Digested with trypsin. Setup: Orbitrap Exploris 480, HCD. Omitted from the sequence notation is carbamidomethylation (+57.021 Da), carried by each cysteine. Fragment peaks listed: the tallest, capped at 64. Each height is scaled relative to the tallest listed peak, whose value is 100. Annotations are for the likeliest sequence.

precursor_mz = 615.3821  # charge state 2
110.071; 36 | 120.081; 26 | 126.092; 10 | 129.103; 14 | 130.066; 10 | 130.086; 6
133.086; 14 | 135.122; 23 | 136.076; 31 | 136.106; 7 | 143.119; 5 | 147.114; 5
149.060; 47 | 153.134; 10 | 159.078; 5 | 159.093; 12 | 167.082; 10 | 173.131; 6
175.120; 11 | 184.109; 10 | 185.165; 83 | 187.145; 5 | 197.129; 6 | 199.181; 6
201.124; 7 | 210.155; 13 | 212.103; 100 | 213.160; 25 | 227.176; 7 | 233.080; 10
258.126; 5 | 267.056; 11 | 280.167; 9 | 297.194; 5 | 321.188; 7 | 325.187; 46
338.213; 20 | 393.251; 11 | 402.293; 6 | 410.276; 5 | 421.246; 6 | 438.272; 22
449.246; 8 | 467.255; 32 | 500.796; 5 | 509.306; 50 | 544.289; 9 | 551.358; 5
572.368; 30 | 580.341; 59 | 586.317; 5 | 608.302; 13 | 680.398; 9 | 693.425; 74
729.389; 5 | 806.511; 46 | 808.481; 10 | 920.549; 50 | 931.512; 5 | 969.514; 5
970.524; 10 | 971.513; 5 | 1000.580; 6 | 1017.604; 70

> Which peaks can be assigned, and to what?
212.103 -> internal PN, 185.165 -> a2, 693.425 -> y6, 1017.604 -> y9, 580.341 -> y5, 920.549 -> y8, 509.306 -> y9++, 806.511 -> y7, 325.187 -> internal PNI, 467.255 -> y4, 213.160 -> b2, 135.122 -> y1-H2O, 438.272 -> internal PNIL, 338.213 -> y3, 210.155 -> y2, 184.109 -> internal PN-CO, 153.134 -> y1, 680.398 -> internal PNILLE, 449.246 -> y4-H2O, 321.188 -> y3-NH3, 227.176 -> internal IL, 136.106 -> y1-NH3, 199.181 -> internal IL-CO, 1000.580 -> y9-NH3, 197.129 -> internal VP, 551.358 -> internal PNILL, 500.796 -> y9-NH3++

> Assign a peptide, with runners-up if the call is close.
IVPNILLEQGK(+6)
Match confidence: high